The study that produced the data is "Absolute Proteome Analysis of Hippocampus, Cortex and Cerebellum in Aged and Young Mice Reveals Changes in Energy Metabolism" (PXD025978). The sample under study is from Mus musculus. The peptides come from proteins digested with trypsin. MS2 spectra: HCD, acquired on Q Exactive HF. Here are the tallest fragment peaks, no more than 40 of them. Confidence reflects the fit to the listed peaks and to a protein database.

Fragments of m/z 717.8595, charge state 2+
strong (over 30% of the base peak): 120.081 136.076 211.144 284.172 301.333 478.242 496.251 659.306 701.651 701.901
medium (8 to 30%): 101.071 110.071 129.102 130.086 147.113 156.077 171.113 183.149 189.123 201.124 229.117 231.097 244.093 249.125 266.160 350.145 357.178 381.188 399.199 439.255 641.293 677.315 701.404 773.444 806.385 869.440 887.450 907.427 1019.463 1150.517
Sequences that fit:
  VEQAEFSDLNLVA	70%
  VEQYFKNNQHK	5%
The fragments do not clearly separate these candidates.
Precursor neutral mass: 1433.704 Da
Peaks accounted for under the best match: 120.081 -> immonium F, 229.117 -> b2, 171.113 -> y2-H2O, 101.071 -> immonium Q, 201.124 -> a2, 189.123 -> y2, 357.178 -> b3, 1019.463 -> b9